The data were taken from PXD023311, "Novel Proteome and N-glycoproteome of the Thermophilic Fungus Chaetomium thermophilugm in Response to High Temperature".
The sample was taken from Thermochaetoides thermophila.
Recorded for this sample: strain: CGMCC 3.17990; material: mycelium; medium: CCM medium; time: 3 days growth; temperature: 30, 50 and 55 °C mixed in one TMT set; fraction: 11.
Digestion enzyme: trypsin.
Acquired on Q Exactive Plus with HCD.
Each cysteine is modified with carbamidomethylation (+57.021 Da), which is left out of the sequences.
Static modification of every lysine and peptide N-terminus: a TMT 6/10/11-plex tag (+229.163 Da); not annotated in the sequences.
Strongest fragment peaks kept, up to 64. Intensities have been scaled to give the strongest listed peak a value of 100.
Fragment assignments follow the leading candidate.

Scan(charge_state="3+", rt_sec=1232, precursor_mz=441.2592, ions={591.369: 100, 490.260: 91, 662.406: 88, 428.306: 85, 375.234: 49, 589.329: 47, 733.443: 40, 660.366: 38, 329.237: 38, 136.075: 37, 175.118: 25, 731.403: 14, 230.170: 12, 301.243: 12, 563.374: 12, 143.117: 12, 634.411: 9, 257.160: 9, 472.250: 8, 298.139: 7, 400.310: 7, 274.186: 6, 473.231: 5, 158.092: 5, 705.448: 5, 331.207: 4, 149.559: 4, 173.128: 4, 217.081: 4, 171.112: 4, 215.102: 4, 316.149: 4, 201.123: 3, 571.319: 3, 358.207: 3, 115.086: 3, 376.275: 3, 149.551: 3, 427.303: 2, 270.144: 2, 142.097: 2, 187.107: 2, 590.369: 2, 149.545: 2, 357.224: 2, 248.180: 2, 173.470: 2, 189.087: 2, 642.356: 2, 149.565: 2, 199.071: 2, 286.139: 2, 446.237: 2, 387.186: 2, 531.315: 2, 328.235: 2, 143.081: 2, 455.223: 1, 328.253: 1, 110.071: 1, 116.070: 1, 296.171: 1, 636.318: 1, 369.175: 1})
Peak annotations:
- 175.118: y1 +R
- 274.186: y2 +V
- 375.234: y3 +T
- 490.260: y4 +D
- 589.329: y5 +V
- 660.366: y6 +A
- 731.403: y7 +A
- 329.237: b1 +V
- 428.306: b2 +V
- 591.369: b3 +Y
- 662.406: b4 +A
- 733.443: b5 +A
- 158.092: y1-NH3
- 257.160: y2-NH3
- 357.224: y3-H2O
- 358.207: y3-NH3
- 472.250: y4-H2O
- 473.231: y4-NH3
- 571.319: y5-H2O
- 642.356: y6-H2O
- 301.243: a1
- 400.310: a2
- 563.374: a3
- 634.411: a4
- 705.448: a5
- 115.086: internal-AA-CO
- 143.081: internal-AA
- 143.117: internal-AV-CO
- 171.112: internal-AV
- 173.128: internal-TV-CO
- 187.107: internal-VD-CO
- 189.087: internal-DT-CO
- 199.071: internal-DT-H2O
- 201.123: internal-TV
- 215.102: internal-VD
- 217.081: internal-DT
- 286.139: internal-AVD
- 298.139: internal-VDT-H2O
- 316.149: internal-VDT
- 387.186: internal-AVDT
- 136.075: immonium Y
- 230.170: intact tag
Rank 1: VVYAAVDTVR
Confidence: 0.99
PTMs: only the fixed ones
Molecular formula: C57[13C]4H101N14[15N]O17
Monoisotopic mass: 1320.7604 Da
Precursor mass error: -3.5 ppm
Share of listed intensity explained: 95%
Backbone bonds with an ion: 9 of 9
Stretches of unproven order: none